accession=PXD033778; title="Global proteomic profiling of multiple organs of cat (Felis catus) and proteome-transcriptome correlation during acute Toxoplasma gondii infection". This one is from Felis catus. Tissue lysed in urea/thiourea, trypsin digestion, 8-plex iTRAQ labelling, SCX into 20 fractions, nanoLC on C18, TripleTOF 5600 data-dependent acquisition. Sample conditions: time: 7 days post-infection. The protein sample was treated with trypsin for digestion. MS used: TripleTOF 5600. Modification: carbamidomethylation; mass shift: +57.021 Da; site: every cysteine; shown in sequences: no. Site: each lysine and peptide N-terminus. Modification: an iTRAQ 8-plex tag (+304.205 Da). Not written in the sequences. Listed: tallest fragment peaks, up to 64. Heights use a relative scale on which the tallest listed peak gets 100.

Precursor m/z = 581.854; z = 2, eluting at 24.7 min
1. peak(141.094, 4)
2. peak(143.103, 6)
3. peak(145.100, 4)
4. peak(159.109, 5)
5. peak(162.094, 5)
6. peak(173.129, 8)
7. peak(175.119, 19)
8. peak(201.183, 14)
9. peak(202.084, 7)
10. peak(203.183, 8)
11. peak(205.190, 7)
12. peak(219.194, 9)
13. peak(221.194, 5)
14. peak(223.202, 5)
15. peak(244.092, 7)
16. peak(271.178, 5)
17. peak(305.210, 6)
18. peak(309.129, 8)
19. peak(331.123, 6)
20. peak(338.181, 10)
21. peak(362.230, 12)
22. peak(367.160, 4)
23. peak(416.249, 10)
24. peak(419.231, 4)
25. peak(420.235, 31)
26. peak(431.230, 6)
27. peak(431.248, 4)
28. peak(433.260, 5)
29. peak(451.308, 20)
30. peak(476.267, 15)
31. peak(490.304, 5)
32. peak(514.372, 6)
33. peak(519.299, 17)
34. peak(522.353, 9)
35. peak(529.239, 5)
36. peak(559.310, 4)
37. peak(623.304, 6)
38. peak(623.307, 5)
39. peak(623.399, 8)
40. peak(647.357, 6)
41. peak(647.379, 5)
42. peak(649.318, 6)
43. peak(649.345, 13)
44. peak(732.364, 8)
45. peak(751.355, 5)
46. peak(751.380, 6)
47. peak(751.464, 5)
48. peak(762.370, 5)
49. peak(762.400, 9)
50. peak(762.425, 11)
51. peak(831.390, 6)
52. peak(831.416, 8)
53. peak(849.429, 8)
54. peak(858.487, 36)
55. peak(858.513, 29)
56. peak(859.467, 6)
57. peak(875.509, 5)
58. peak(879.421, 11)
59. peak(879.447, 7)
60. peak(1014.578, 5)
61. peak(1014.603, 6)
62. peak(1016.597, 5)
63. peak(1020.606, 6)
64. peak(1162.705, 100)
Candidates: {"GASEIILR": "90%"}
PTMs: only the fixed ones
Molecular formula: C44[13C]7H91N14[15N]O15
Bonds covered: 5 of 7
From protein: Calcium-transporting ATPase (ATP2B4, A0ABI7YRU4)
Precursor neutral mass: 1161.693 Da
Residues whose order the peaks leave open: A2-E4
Marked peaks:
1. peak(141.094, 4) "unknown"
2. peak(143.103, 6) "unknown"
3. peak(145.100, 4) "unknown"
4. peak(159.109, 5) "unknown"
5. peak(162.094, 5) "unknown"
6. peak(173.129, 8) "unknown"
7. peak(175.119, 19) "y1+"
8. peak(201.183, 14) "unknown"
9. peak(202.084, 7) "unknown"
10. peak(203.183, 8) "unknown"
11. peak(205.190, 7) "unknown"
12. peak(219.194, 9) "unknown"
13. peak(221.194, 5) "unknown"
14. peak(223.202, 5) "unknown"
15. peak(244.092, 7) "unknown"
16. peak(271.178, 5) "y2-NH3+"
17. peak(305.210, 6) "cleaved tag"
18. peak(309.129, 8) "unknown"
19. peak(331.123, 6) "unknown"
20. peak(338.181, 10) "unknown"
21. peak(362.230, 12) "b1+"
22. peak(367.160, 4) "unknown"
23. peak(416.249, 10) "unknown"
24. peak(419.231, 4) "unknown"
25. peak(420.235, 31) "unknown"
26. peak(431.230, 6) "unknown"
27. peak(431.248, 4) "unknown"
28. peak(433.260, 5) "unknown"
29. peak(451.308, 20) "unknown"
30. peak(476.267, 15) "unknown"
31. peak(490.304, 5) "unknown"
32. peak(514.372, 6) "y4+"
33. peak(519.299, 17) "unknown"
34. peak(522.353, 9) "unknown"
35. peak(529.239, 5) "unknown"
36. peak(559.310, 4) "unknown"
37. peak(623.304, 6) "unknown"
38. peak(623.307, 5) "unknown"
39. peak(623.399, 8) "unknown"
40. peak(647.357, 6) "unknown"
41. peak(647.379, 5) "unknown"
42. peak(649.318, 6) "unknown"
43. peak(649.345, 13) "b4+"
44. peak(732.364, 8) "unknown"
45. peak(751.355, 5) "unknown"
46. peak(751.380, 6) "unknown"
47. peak(751.464, 5) "unknown"
48. peak(762.370, 5) "unknown"
49. peak(762.400, 9) "unknown"
50. peak(762.425, 11) "b5+"
51. peak(831.390, 6) "unknown"
52. peak(831.416, 8) "unknown"
53. peak(849.429, 8) "unknown"
54. peak(858.487, 36) "unknown"
55. peak(858.513, 29) "unknown"
56. peak(859.467, 6) "unknown"
57. peak(875.509, 5) "b6+"
58. peak(879.421, 11) "unknown"
59. peak(879.447, 7) "unknown"
60. peak(1014.578, 5) "unknown"
61. peak(1014.603, 6) "unknown"
62. peak(1016.597, 5) "unknown"
63. peak(1020.606, 6) "unknown"
64. peak(1162.705, 100) "parent+"